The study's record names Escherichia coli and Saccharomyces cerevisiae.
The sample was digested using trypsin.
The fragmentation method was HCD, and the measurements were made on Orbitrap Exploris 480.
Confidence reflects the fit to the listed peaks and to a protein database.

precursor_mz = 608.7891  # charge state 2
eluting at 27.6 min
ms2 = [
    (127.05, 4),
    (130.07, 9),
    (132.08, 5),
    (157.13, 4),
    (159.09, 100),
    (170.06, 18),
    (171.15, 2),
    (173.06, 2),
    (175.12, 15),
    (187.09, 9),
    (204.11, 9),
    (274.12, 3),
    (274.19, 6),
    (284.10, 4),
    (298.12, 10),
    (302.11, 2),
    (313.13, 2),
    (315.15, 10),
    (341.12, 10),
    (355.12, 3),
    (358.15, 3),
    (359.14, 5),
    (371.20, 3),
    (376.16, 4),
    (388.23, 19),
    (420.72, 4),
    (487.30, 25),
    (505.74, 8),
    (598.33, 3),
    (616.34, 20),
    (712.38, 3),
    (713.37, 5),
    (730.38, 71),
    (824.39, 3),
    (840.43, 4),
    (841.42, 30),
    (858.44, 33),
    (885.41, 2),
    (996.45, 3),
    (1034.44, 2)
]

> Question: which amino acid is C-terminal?
Arginine, symbol R.

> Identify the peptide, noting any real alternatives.
GDWQNEVNVR (99%)

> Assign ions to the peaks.
159.09 immonium W | 173.06 b2 | 175.12 y1 | 274.12 internal DW-CO | 274.19 y2 | 302.11 internal DW | 315.15 internal WQ | 341.12 b3-H2O | 359.14 b3 | 371.20 y3-NH3 | 388.23 y3 | 420.72 y7-H2O++ | 487.30 y4 | 598.33 y5-H2O | 616.34 y5 | 712.38 y6-H2O | 730.38 y6 | 840.43 y7-H2O | 841.42 y7-NH3 | 858.44 y7

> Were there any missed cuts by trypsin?
None present.

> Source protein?
Formate acetyltransferase 1 (pflB, P09373, Escherichia coli), residues 18 to 27.

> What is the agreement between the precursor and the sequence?
Against the calculated m/z of 608.7889, the error is +0.3 ppm.